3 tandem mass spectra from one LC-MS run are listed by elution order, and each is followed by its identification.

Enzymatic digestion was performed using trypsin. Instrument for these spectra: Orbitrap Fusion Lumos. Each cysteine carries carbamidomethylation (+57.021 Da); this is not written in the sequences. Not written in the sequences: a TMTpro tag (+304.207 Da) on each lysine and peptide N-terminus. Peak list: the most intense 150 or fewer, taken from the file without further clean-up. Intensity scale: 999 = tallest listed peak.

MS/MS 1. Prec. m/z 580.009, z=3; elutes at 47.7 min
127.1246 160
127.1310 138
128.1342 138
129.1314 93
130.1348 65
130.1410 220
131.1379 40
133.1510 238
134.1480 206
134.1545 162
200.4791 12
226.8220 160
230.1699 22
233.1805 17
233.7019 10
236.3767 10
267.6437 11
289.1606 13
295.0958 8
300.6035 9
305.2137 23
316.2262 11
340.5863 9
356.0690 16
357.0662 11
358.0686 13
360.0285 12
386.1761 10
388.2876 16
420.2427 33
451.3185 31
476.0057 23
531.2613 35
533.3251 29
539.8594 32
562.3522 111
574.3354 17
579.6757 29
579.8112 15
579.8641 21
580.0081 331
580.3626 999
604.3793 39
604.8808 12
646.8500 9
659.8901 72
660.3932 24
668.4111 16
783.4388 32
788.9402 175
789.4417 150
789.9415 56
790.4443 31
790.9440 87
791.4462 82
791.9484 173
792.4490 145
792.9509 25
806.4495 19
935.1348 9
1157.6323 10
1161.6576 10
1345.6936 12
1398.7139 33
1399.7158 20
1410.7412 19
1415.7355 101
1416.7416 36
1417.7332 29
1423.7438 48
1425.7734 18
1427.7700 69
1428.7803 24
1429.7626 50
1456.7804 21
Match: DLLKEQNNR
P(correct): 99%
Could also be: none
Elemental formula: C62[13C]14H130N18[15N]4O23
Backbone bonds with an ion: 6 of 8
Ion assignments: 127.1246 reporter ion | 127.1310 reporter ion | 128.1342 reporter ion | 129.1314 reporter ion | 130.1348 reporter ion | 130.1410 reporter ion | 131.1379 reporter ion | 133.1510 reporter ion | 134.1480 reporter ion | 134.1545 reporter ion | 289.1606 y2 | 305.2137 whole tag | 386.1761 y3-17 | 420.2427 b1 | 531.2613 y4 | 533.3251 b2 | 539.8594 b4^2+ | 574.3354 prec-17^3+ | 580.0081 prec^3+ | 604.3793 b5^2+ | 604.8808 b5^2+ iso1 | 659.8901 y8^2+ | 660.3932 y8^2+ iso1 | 668.4111 b6^2+

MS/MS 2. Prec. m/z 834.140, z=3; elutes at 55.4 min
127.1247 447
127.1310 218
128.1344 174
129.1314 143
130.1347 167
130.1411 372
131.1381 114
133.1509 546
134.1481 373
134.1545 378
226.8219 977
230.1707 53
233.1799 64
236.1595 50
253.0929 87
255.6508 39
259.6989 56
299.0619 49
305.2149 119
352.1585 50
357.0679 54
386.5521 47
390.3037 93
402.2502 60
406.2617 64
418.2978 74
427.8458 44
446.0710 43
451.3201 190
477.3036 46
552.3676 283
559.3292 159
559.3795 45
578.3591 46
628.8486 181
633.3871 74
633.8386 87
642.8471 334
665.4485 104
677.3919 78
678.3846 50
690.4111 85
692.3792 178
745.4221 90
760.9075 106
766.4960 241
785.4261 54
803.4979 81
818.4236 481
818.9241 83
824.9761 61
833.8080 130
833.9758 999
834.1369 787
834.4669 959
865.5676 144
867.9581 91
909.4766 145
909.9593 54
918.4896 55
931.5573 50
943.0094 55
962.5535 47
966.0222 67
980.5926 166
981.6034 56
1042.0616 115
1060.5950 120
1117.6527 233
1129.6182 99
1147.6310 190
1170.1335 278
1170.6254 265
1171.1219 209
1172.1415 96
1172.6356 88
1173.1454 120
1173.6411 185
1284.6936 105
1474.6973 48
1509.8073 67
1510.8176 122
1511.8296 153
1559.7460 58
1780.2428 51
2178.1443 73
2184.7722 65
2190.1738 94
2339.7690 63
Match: ISGAGIQESHVHDVTITK
P(correct): 99%
Could also be: none
Elemental formula: C97[13C]14H184N26[15N]4O34
Backbone bonds with an ion: 15 of 17
Ion assignments: 127.1247 reporter ion | 127.1310 reporter ion | 128.1344 reporter ion | 129.1314 reporter ion | 130.1347 reporter ion | 130.1411 reporter ion | 131.1381 reporter ion | 133.1509 reporter ion | 134.1481 reporter ion | 134.1545 reporter ion | 253.0929 int(HD) | 305.2149 whole tag | 352.1585 int(VHD) | 390.3037 a1 | 418.2978 b1 | 451.3201 y1 | 552.3676 y2 | 559.3292 y7^2+ | 633.3871 b4 | 633.8386 b10-18^2+ | 642.8471 b10^2+ | 665.4485 y3 | 677.3919 y9^2+ | 690.4111 b5 | 692.3792 b11^2+ | 760.9075 b12^2+ | 766.4960 y4 | 785.4261 y11^2+ | 803.4979 b6 | 818.4236 b13^2+ | 818.9241 b13^2+ iso1 | 834.1369 prec^3+ | 834.4669 prec^3+ iso1 | 865.5676 y5 | 867.9581 b14^2+ | 909.4766 b15-18^2+ | 909.9593 b15-17^2+ | 918.4896 b15^2+ | 931.5573 b7 | 966.0222 b16-18^2+ | 980.5926 y6 | 981.6034 y6 iso1 | 1042.0616 y17^2+ | 1060.5950 b8 | 1117.6527 y7 | 1129.6182 b9-18 | 1147.6310 b9 | 1284.6936 b10

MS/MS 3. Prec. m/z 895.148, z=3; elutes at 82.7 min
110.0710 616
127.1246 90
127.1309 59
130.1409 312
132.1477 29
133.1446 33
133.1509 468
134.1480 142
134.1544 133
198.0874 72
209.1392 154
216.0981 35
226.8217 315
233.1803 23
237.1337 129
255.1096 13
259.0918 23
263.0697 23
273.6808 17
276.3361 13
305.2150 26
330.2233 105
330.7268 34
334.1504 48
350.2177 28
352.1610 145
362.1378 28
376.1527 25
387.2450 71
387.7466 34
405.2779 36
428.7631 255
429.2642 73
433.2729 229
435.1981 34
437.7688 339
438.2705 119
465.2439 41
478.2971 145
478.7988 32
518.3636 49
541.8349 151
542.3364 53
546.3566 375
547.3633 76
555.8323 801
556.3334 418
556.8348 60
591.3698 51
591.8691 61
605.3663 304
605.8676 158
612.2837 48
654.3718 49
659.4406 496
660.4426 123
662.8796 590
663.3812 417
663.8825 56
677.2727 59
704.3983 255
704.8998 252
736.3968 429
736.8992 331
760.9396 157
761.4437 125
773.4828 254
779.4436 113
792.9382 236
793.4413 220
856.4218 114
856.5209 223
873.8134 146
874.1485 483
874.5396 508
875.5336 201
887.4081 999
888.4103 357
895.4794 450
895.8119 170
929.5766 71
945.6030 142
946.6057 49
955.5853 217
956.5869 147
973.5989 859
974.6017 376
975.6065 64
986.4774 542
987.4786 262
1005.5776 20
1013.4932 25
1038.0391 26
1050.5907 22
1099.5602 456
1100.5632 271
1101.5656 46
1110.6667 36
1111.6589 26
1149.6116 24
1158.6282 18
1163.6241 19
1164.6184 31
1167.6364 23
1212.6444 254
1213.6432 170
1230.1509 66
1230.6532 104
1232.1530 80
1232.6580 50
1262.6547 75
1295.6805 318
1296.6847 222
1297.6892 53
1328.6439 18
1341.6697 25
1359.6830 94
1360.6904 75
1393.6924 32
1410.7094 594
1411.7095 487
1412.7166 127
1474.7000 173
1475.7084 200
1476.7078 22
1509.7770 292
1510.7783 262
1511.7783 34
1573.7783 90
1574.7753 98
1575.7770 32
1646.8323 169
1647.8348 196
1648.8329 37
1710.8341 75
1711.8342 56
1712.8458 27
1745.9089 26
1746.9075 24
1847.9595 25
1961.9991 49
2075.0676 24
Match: QLINTVHVDM(ox)LIVPLRDEEE
P(correct): 99%
Could also be: none
Elemental formula: C111[13C]7H196N28[15N]2O38S
Backbone bonds with an ion: 13 of 19
Ion assignments: 110.0710 imm. H | 127.1246 reporter ion | 127.1309 reporter ion | 130.1409 reporter ion | 132.1477 reporter ion | 133.1446 reporter ion | 133.1509 reporter ion | 134.1480 reporter ion | 134.1544 reporter ion | 198.0874 int(NT-18) | 209.1392 int(VH-28) | 216.0981 int(NT) | 237.1337 int(VH) | 259.0918 y2-18 | 263.0697 int(DM(ox)) | 305.2150 whole tag | 352.1610 int(HVD) | 362.1378 int(VDM(ox)) | 376.1527 int(DM(ox)L) | 405.2779 a1 | 433.2729 b1 | 435.1981 y7-18^2+ | 518.3636 a2 | 546.3566 b2 | 547.3633 b2 iso1 | 555.8323 b7^2+ | 556.3334 b7^2+ iso1 | 556.8348 b7^2+ iso2 | 605.3663 b8^2+ | 605.8676 b8^2+ iso1 | 654.3718 b9-17^2+ | 659.4406 b3 | 660.4426 b3 iso1 | 662.8796 b9^2+ | 663.3812 b9^2+ iso1 | 663.8825 b9^2+ iso2 | 677.2727 y5 | 736.3968 b10^2+ | 736.8992 b10^2+ iso1 | 773.4828 b4 | 792.9382 b11^2+ | 793.4413 b11^2+ iso1 | 856.5209 b5-18 | 873.8134 prec-64^3+ | 887.4081 y7 | 888.4103 y7 iso1 | 945.6030 a6 | 946.6057 a6 iso1 | 955.5853 b6-18 | 956.5869 b6-18 iso1 | 973.5989 b6 | 974.6017 b6 iso1 | 975.6065 b6 iso2 | 986.4774 y8 | 987.4786 y8 iso1 | 1099.5602 y9 | 1100.5632 y9 iso1 | 1101.5656 y9 iso2 | 1110.6667 b7 | 1212.6444 y10 | 1213.6432 y10 iso1 | 1295.6805 y11-64 | 1296.6847 y11-64 iso1 | 1297.6892 y11-64 iso2 | 1341.6697 y11-18 | 1359.6830 y11 | 1360.6904 y11 iso1 | 1410.7094 y12-64 | 1411.7095 y12-64 iso1 | 1412.7166 y12-64 iso2 | 1474.7000 y12 | 1475.7084 y12 iso1 | 1476.7078 y12 iso2 | 1509.7770 y13-64 | 1510.7783 y13-64 iso1 | 1511.7783 y13-64 iso2 | 1573.7783 y13 | 1574.7753 y13 iso1 | 1575.7770 y13 iso2 | 1646.8323 y14-64 | 1647.8348 y14-64 iso1 | 1648.8329 y14-64 iso2 | 1710.8341 y14 | 1711.8342 y14 iso1 | 1712.8458 y14 iso2 | 1745.9089 y15-64 | 1746.9075 y15-64 iso1